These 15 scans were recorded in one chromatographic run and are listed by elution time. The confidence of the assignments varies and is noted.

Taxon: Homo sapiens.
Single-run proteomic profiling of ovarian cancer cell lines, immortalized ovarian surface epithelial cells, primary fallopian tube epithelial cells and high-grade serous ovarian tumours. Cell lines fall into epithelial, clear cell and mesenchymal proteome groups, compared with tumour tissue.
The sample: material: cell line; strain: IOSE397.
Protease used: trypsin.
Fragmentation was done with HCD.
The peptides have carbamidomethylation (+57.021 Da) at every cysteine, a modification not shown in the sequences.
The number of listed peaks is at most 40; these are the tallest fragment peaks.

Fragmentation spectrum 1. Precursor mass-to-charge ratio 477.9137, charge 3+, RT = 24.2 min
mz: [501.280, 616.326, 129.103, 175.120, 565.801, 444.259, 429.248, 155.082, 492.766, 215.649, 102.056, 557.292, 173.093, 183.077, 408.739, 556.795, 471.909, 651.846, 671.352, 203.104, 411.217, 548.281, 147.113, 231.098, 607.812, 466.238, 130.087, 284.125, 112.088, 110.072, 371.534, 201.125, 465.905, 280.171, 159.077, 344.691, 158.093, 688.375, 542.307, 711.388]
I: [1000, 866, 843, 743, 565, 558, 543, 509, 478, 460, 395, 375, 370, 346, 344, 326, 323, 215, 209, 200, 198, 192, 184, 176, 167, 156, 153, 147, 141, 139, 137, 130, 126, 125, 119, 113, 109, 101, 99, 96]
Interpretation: Q[Deamidated]ATENAKEEVRR
Estimated confidence: 0.99
Other contenders: none in contention
Calculated mass: 1430.7114 Da | Bonds covered: 10 of 11 | Organism: Homo sapiens | Order taken from the database: V10-R11
Fragment assignments:
175.120 y1
215.649 y3^2
280.171 y4^2
688.375 y5
344.691 y5^2
408.739 y6^2
444.259 y7^2
501.280 y8^2
565.801 y9^2
616.326 y10^2
411.217 y10^3
651.846 y11^2
158.093 y1-NH3
542.307 y4-NH3
671.352 y5-NH3
492.766 y8-NH3^2
556.795 y9-H2O^2
557.292 y9-NH3^2
607.812 y10-NH3^2
183.077 b2-H2O
284.125 b3-H2O
102.056 a1
173.093 a2
471.909 precursor-H2O^3
203.104 TE-CO internal
231.098 TE internal
112.088 R-NH3 immonium

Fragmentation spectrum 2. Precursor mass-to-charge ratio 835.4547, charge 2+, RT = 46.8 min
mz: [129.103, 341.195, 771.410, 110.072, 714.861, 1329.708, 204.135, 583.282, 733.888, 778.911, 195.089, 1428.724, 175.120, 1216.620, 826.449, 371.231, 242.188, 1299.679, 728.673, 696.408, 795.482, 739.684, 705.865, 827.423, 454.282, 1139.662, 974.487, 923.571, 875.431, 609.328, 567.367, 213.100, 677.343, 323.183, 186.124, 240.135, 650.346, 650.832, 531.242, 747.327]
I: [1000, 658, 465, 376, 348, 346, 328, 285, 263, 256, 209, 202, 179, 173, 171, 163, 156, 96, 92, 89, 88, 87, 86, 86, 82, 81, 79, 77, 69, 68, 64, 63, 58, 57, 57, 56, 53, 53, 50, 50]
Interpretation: IKECSEKVELIHGK
Estimated confidence: 0.99
Other contenders: none in contention
Calculated mass: 1668.8869 Da | Bonds covered: 11 of 13 | Organism: Homo sapiens | Order taken from the database: S5-E6, G13-K14
Fragment assignments:
204.135 y2
341.195 y3
454.282 y4
567.367 y5
696.408 y6
795.482 y7
923.571 y8
1139.662 y10
1299.679 y11
650.346 y11^2
1428.724 y12
714.861 y12^2
778.911 y13^2
242.188 b2
371.231 b3
747.327 b6
875.431 b7
974.487 b8
1216.620 b10
1329.708 b11
733.888 b12^2
129.103 y1-H2O
186.124 y2-H2O
323.183 y3-H2O
705.865 y12-H2O^2
826.449 precursor-H2O^2
195.089 HG internal
110.072 H immonium

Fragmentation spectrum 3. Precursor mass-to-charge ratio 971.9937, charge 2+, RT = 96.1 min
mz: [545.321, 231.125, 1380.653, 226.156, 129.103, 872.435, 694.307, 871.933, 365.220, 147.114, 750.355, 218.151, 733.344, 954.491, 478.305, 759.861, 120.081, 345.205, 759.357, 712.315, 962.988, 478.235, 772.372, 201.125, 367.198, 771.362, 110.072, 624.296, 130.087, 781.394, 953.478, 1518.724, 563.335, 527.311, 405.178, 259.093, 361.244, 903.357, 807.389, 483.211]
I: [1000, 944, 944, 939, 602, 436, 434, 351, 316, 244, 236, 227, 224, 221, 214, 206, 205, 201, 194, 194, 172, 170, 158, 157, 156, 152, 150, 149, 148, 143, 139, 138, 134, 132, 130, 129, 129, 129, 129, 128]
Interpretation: LSPKHPESNTAGMDIFAK
Estimated confidence: 0.99
Other contenders: none in contention
Calculated mass: 1941.9618 Da | Bonds covered: 9 of 17 | Organism: Homo sapiens | Order taken from the database: L1-S2, P3-K4, P6-N9, T10-A11, G12-D14
Fragment assignments:
147.114 y1
218.151 y2
365.220 y3
478.305 y4
781.394 y7
953.478 y9
1380.653 y13
759.357 y14^2
871.933 y16^2
201.125 b2
563.335 b5
733.344 b14^2
129.103 y1-H2O
130.087 y1-NH3
750.355 y14-H2O^2
545.321 b5-H2O
962.988 precursor-H2O^2
226.156 PK internal
110.072 H immonium
120.081 F immonium
759.861 y14^2 M+1
872.435 y16^2 M+1

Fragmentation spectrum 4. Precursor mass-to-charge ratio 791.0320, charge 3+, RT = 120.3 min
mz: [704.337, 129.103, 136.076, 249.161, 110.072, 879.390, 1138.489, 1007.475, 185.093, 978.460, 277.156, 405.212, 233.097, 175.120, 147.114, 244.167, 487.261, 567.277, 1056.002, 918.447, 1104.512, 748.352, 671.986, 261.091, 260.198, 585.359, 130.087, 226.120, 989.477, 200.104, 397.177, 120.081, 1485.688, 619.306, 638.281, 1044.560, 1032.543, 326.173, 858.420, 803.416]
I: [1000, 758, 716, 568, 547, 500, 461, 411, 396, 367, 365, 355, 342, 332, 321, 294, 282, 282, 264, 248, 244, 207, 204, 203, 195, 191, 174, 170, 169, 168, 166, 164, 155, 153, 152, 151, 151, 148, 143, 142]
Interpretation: EMPPSDKTPLHCVMEVDTER
Estimated confidence: 0.99
Other contenders: none in contention
Calculated mass: 2370.0654 Da | Bonds covered: 11 of 19 | Organism: Homo sapiens | Order taken from the database: E1-M2, P4-T8, P9-L10, V16-D17, T18-E19
Fragment assignments:
175.120 y1
405.212 y3
619.306 y5
748.352 y6
879.390 y7
978.460 y8
1138.489 y9
638.281 y10^2
1485.688 y12
1007.475 y17^2
671.986 y17^3
1056.002 y18^2
704.337 y18^3
261.091 b2
233.097 a2
110.072 H immonium

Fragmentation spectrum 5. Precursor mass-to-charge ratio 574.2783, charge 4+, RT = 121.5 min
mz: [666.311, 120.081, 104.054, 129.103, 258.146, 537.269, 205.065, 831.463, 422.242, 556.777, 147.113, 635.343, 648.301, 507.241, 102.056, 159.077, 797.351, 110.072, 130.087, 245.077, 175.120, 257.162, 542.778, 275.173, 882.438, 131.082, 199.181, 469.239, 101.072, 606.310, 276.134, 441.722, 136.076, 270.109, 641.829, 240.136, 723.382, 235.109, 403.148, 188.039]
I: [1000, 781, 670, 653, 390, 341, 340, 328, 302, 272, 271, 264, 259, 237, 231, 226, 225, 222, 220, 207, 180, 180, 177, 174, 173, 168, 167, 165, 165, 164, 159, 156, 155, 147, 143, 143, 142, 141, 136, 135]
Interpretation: ASEDLKTHMVVANTMEDFQK
Estimated confidence: 0.99
Other contenders: none in contention
Calculated mass: 2293.0719 Da | Bonds covered: 13 of 19 | Organism: Homo sapiens | Order taken from the database: A1-S2, E3-D4, L5-H8, N13-T14
Fragment assignments:
147.113 y1
275.173 y2
422.242 y3
537.269 y4
666.311 y5
797.351 y6
159.077 b2
403.148 b4
882.438 b8
441.722 b8^2
507.241 b9^2
556.777 b10^2
606.310 b11^2
641.829 b12^2
129.103 y1-H2O
130.087 y1-NH3
257.162 y2-H2O
258.146 y2-NH3
648.301 y5-H2O
270.109 b3-H2O
131.082 a2
245.077 ED internal
276.134 FQ internal
101.072 Q immonium
102.056 E immonium
104.054 M immonium
110.072 H immonium
120.081 F immonium

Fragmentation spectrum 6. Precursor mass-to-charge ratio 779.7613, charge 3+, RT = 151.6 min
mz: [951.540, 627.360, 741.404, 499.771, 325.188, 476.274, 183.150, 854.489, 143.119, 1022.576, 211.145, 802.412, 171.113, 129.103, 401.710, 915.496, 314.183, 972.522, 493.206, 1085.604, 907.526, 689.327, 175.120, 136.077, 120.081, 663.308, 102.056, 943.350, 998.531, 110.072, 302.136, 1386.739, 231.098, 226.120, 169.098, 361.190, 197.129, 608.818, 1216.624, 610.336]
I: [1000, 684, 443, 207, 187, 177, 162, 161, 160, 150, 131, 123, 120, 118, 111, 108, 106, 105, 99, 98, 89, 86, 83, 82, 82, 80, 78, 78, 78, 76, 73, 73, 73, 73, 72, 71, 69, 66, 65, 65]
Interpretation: VAPDEHPILLTEAPLNPKINR
Estimated confidence: 0.75
Other contenders: none in contention
Fragment assignments:
175.120 y1
171.113 b2
972.522 b9
1085.604 b10
1386.739 b13
143.119 a2
102.056 E immonium
110.072 H immonium

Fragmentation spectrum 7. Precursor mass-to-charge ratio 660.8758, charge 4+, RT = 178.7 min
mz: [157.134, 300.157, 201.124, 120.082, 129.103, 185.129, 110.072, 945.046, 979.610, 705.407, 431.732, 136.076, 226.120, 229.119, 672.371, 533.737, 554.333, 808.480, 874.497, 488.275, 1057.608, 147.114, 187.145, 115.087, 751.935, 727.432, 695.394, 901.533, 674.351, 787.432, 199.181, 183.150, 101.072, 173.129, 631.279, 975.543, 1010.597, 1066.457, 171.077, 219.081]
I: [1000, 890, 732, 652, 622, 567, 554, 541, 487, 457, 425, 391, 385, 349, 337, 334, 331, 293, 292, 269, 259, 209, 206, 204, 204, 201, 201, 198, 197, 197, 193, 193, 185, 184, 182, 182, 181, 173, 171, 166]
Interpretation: ALDINPQSSVLLCHIGVVQHALKK
Estimated confidence: 0.90
Other contenders: none in contention
Calculated mass: 2639.4581 Da | Bonds covered: 10 of 23 | Organism: Homo sapiens | Order taken from the database: A1-L2, I4-N5, P6-Q7, S9-V10, C13-I15, G16-K23
Fragment assignments:
147.114 y1
979.610 y9
695.394 y12^2
751.935 y13^2
808.480 y14^2
901.533 y16^2
945.046 y17^2
1057.608 y19^2
705.407 y19^3
185.129 b2
300.157 b3
129.103 y1-H2O
157.134 a2
201.124 LD-CO internal
226.120 PQ internal
229.119 LD internal
101.072 Q immonium
110.072 H immonium

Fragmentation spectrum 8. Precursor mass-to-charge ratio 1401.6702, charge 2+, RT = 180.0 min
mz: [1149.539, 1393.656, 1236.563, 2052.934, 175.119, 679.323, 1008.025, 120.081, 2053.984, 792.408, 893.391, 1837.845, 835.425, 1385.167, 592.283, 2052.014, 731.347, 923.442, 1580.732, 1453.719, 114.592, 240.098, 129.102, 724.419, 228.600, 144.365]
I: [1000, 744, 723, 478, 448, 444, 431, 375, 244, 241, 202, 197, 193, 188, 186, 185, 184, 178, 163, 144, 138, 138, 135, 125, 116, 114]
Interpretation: GSAFSTSISKQETELSPEMISSGSWR
Estimated confidence: 0.90
Other contenders: none in contention
Calculated mass: 2801.3178 Da | Bonds covered: 7 of 25 | Organism: Homo sapiens | Order taken from the database: G1-L15, P17-E18, S22-W25
Fragment assignments:
175.119 y1
592.283 y5
679.323 y6
792.408 y7
923.442 y8
1149.539 y10
1236.563 y11
731.347 y13-NH3^2
120.081 F immonium

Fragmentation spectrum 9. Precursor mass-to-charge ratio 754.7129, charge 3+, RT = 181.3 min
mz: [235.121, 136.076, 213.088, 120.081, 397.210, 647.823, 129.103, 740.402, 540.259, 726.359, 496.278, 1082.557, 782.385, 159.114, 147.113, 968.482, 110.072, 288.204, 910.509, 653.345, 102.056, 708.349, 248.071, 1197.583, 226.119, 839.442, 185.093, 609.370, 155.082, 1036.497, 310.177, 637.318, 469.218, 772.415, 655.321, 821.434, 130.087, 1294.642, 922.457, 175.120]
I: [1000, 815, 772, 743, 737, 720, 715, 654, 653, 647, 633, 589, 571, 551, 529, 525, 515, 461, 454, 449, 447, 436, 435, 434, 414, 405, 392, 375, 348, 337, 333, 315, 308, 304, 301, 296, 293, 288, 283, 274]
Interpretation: SVPHYAAIEPDGN[Deamidated]GLMIVSYK
Estimated confidence: 0.99
Other contenders: none in contention
Calculated mass: 2261.1038 Da | Bonds covered: 12 of 20 | Organism: Homo sapiens | Order taken from the database: S1-A6, G12-N13, G14-L15, M16-I17
Fragment assignments:
147.113 y1
310.177 y2
397.210 y3
496.278 y4
740.402 y6
910.509 y8
1082.557 y10
1197.583 y11
1294.642 y12
647.823 y12^2
655.321 b6
726.359 b7
839.442 b8
968.482 b9
129.103 y1-H2O
130.087 y1-NH3
637.318 b6-H2O
708.349 b7-H2O
821.434 b8-H2O
159.114 a2
185.093 PD-CO internal
213.088 PD internal
235.121 PH internal
469.218 PHYA internal
540.259 PHYAA internal
653.345 PHYAAI internal
102.056 E immonium
110.072 H immonium
136.076 Y immonium

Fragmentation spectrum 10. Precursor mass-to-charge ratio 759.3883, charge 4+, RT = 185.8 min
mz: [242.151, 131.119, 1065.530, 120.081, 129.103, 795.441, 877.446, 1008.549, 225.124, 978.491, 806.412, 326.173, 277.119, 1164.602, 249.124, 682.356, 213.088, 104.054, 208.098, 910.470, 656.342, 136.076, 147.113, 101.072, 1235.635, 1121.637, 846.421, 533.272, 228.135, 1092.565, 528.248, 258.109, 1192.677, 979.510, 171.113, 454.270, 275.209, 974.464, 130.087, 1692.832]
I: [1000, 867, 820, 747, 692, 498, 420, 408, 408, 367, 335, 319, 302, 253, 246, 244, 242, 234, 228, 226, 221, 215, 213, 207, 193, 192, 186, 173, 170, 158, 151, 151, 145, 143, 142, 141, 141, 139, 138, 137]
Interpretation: LQFEEQVNNIKPDIMAVSTACEEIKK
Estimated confidence: 0.90
Other contenders: none in contention
Calculated mass: 3033.5151 Da | Bonds covered: 11 of 25 | Organism: Homo sapiens | Order taken from the database: L1-Q2, F3-I10, P12-M15, C21-I24
Fragment assignments:
147.113 y1
275.209 y2
806.412 y6
877.446 y7
978.491 y8
1065.530 y9
533.272 y9^2
1164.602 y10
1235.635 y11
846.421 y15^2
910.470 y16^2
242.151 b2
129.103 y1-H2O
130.087 y1-NH3
225.124 b2-NH3
171.113 AV internal
213.088 PD internal
228.135 QV internal
249.124 FE-CO internal
258.109 EQ internal
277.119 FE internal
326.173 PDI internal
454.270 IKPD internal
528.248 PDIMA internal
101.072 Q immonium
104.054 M immonium
120.081 F immonium

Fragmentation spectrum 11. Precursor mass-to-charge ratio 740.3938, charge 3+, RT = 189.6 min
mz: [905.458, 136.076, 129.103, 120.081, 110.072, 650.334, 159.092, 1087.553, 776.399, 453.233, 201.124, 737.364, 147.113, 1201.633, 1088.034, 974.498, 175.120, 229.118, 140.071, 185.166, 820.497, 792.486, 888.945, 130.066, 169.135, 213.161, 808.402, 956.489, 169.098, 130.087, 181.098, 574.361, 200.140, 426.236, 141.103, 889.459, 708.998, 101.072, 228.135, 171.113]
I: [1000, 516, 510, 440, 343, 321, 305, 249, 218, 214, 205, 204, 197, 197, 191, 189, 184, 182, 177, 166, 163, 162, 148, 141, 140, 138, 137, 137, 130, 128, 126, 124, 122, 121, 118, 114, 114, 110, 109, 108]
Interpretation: KSVLCSTPTINIPASPFMQK
Estimated confidence: 0.90
Other contenders: none in contention
Calculated mass: 2218.1490 Da | Bonds covered: 8 of 19 | Organism: Homo sapiens | Order taken from the database: K1-T7, P8-T9, I10-N11, P16-Q19
Fragment assignments:
147.113 y1
650.334 y5
737.364 y6
808.402 y7
905.458 y8
453.233 y8^2
776.399 b7
974.498 b9
1201.633 b11
129.103 y1-H2O
130.087 y1-NH3
956.489 b9-H2O
426.236 PTIN internal
101.072 Q immonium
120.081 F immonium

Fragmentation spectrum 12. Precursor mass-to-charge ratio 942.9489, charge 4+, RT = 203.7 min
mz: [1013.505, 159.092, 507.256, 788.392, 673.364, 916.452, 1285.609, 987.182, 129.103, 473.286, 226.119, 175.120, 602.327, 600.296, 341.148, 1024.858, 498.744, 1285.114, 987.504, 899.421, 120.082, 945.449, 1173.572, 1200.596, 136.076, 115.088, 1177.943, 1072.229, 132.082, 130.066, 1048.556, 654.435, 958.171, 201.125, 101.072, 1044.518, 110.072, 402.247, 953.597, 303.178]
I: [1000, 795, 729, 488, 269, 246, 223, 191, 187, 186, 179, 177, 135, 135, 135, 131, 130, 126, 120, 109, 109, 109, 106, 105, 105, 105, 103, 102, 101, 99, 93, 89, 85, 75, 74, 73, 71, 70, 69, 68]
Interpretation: LDKPCPAYVEPMTVVCHLEGSGQWPQDAEAVQR with an M+1 precursor
Estimated confidence: 0.80
Other contenders: LDKPCPAYVEPMTVVCHLEGSGQ[Deamidated]WPQDAEAVQR (confidence 0.10)
Organism: Homo sapiens
Fragment assignments for the first candidate:
175.120 y1
303.178 y2
402.247 y3
473.286 y4
602.327 y5
673.364 y6
788.392 y7
916.452 y8
1013.505 y9
507.256 y9^2
600.296 y10^2
945.449 b8
1044.518 b9
1173.572 b10
1285.114 b23^2
899.421 y8-NH3
498.744 y9-NH3^2
201.125 a2
226.119 PQ internal
341.148 PQD internal
101.072 Q immonium
110.072 H immonium
136.076 Y immonium
159.092 W immonium
1285.609 b23^2 M+1

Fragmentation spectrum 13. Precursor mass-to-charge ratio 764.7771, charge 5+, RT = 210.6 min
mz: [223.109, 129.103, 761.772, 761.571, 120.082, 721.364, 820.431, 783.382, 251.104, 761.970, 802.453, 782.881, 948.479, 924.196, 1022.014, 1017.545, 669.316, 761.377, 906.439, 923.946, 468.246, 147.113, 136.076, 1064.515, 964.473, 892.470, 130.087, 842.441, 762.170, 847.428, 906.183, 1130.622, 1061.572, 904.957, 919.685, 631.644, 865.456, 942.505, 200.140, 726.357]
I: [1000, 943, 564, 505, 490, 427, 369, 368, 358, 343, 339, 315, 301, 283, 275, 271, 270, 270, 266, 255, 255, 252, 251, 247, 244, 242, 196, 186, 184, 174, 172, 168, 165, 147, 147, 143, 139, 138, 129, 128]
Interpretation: KANEDELKRLDEELEDAEKNLGESEIRDAMMAK
Estimated confidence: 0.90
Other contenders: none in contention
Calculated mass: 3818.8302 Da | Bonds covered: 10 of 32 | Organism: Homo sapiens | Order taken from the database: K1-A2, N3-E12, E13-L14, E15-D16, A17-K19, N20-L21, E23-S24, I26-A32
Fragment assignments:
147.113 y1
468.246 y8^2
1064.515 y9
669.316 y12^2
782.881 y14^2
631.644 y17^3
200.140 b2
721.364 b12^2
842.441 b14^2
964.473 b16^2
847.428 b22^3
129.103 y1-H2O
130.087 y1-NH3
761.377 precursor-NH3^5
761.571 precursor-NH3^5 M+1
761.772 precursor-NH3^5 M+2
761.970 precursor-NH3^5 M+3
783.382 y14^2 M+1

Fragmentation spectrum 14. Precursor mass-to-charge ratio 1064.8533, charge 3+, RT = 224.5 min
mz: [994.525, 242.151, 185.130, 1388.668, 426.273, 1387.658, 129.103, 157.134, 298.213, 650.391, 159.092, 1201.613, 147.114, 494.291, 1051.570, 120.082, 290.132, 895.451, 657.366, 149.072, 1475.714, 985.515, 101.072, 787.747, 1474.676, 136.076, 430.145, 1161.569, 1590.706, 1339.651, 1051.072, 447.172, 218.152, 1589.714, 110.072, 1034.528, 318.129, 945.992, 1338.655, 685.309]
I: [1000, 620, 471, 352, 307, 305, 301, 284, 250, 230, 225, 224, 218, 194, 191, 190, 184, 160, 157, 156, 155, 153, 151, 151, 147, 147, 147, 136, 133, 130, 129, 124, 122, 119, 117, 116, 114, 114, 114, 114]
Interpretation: WMEACLGEDLPPTTELEEGLRN[Deamidated]GVYLAK
Estimated confidence: 0.90
Other contenders: none in contention
Calculated mass: 3191.5155 Da | Bonds covered: 9 of 27 | Organism: Homo sapiens | Order taken from the database: W1-M2, A4-L6, G7-D9, P12-N22, G23-L26
Fragment assignments:
147.114 y1
218.152 y2
650.391 y6
945.992 y17^2
994.525 y18^2
1051.072 y19^2
1201.613 y22^2
318.129 b2
447.172 b3
129.103 y1-H2O
985.515 y18-H2O^2
290.132 a2
136.076 Y immonium
159.092 W immonium
1051.570 y19^2 M+1

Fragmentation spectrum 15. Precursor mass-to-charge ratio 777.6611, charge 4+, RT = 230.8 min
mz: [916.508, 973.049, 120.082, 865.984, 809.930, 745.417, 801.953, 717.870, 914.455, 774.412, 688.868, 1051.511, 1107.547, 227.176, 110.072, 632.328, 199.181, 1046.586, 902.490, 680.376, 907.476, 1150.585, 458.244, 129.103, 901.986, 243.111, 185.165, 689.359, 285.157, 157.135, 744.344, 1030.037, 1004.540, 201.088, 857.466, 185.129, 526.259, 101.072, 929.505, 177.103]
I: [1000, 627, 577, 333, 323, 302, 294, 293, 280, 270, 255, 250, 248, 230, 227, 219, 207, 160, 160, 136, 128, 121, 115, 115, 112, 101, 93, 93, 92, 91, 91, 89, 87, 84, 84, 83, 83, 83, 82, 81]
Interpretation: LLVENSQQTSGFALALGNIVHGLSVCGHGK with an M+1 precursor
Estimated confidence: 0.85
Other contenders: none in contention
Calculated mass: 3105.6030 Da | Bonds covered: 10 of 29 | Organism: Homo sapiens | Order taken from the database: V3-F12, A13-L14, N18-I19, G22-L23, S24-K30
Fragment assignments:
744.344 y7
914.455 y9
1051.511 y10
526.259 y10^2
1150.585 y11
689.359 y13^2
717.870 y14^2
774.412 y15^2
809.930 y16^2
901.986 y18^2
227.176 b2
129.103 y1-H2O
857.466 y17-H2O^2
199.181 a2
157.135 AL-CO internal
185.129 AL internal
285.157 LGN internal
101.072 Q immonium
110.072 H immonium
120.082 F immonium
902.490 y18^2 M+1